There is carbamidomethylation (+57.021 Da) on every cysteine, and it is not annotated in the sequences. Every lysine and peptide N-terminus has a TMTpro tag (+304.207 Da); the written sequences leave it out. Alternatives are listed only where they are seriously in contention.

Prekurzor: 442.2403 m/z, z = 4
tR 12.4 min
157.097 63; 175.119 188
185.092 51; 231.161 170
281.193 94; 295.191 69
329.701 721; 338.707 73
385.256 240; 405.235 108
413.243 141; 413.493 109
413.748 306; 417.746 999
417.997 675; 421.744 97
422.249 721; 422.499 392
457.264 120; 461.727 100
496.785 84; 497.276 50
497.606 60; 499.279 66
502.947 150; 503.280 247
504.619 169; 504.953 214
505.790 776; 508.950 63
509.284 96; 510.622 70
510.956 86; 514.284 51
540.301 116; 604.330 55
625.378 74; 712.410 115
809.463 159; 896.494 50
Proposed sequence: RQS[+79.9663]PSPSTRPIR (almost certain, 99%)
Formula: C65[13C]7H126N23[15N]2O24P
Calculated monoisotopic mass: 1764.9321 Da
Precursor mass error: +0.0 ppm
Explained intensity: 66%
Protein: Serine/arginine repetitive matrix protein 1 (SRRM1, Q8IYB3)
Residues: 711-722
Species: Homo sapiens
Precursor neutral mass: 1764.932 Da
Peak annotations: 417.746 [precursor-H3PO4⁴⁺], 505.790 [y(9)²⁺], 329.701 [b(3)-H3PO4²⁺], 417.997 [precursor-H3PO4⁴⁺ M+1], 413.748 [y(7)²⁺], 385.256 [y(3)], 175.119 [y(1)], 231.161 [b(1)²⁺], 809.463 [y(7)-NH3], 457.264 [y(8)²⁺], 540.301 [y(10)-H3PO4²⁺], 712.410 [y(6)-NH3], 405.235 [y(7)-NH3²⁺], 461.727 [b(5)-H2O²⁺], 421.744 [b(5)-H3PO4²⁺], 496.785 [y(9)-H2O²⁺], 625.378 [y(5)-NH3], 295.191 [b(2)²⁺], 157.097 [PS-CO internal], 604.330 [y(11)-H3PO4²⁺], 185.092 [PS internal], 497.276 [y(9)-NH3²⁺], 896.494 [y(8)-NH3]

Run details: The biological material was derived from Homo sapiens. The sample: extract: phosphopeptide enrichment (Fe-NTA). The digestion used trypsin. Note that the data were acquired on Orbitrap Fusion Lumos with HCD fragmentation.